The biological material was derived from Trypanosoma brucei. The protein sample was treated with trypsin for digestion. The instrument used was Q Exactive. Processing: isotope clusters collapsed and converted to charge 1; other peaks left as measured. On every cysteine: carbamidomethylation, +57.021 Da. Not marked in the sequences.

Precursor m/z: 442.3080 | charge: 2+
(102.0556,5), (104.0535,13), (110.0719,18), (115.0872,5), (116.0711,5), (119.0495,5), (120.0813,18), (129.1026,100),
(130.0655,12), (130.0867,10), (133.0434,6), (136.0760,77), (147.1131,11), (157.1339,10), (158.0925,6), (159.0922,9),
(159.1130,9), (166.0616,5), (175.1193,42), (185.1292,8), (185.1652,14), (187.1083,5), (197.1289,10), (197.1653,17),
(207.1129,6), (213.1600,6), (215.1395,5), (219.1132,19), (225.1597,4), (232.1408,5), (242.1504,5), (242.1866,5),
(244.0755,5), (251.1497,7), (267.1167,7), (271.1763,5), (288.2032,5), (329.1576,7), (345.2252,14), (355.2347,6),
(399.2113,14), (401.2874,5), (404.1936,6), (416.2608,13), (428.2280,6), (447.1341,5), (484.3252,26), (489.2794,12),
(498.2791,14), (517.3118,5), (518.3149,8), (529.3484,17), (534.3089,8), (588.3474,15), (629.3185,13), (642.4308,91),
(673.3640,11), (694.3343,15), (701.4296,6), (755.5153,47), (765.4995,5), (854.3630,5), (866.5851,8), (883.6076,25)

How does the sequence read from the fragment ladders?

The precursor ion at m/z 442.3080 carries charge 2+, so its neutral mass is 882.601 Da.

y series from the C-terminal end, starting value H2O + H+ (19.018):
y1 175.1193: +156.1015 = R
y2 288.2032: +113.0839 = L/I
y3 401.2874: +113.0842 = L/I
y4 529.3484: +128.0610 = Q
y5 642.4308: +113.0824 = L/I
y6 755.5153: +113.0845 = L/I
Remainder from the last y ion to MH+: 128.09 = K

The spectrum is assigned to KILQLLR, calculated mass 882.601 Da. The masses do not tell L from I, so that choice is not read from the ladders.

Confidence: high
Close rivals: KLIQLLR [very low]
Identified fragments (first sequence):
y1-NH3: 158.0925
y1: 175.1193
b2-NH3: 225.1597
b2: 242.1866
y2-NH3: 271.1763
y2: 288.2032
int. ILQ: 355.2347
y3: 401.2874
y4: 529.3484
y5: 642.4308
y6: 755.5153
precursor: 883.6076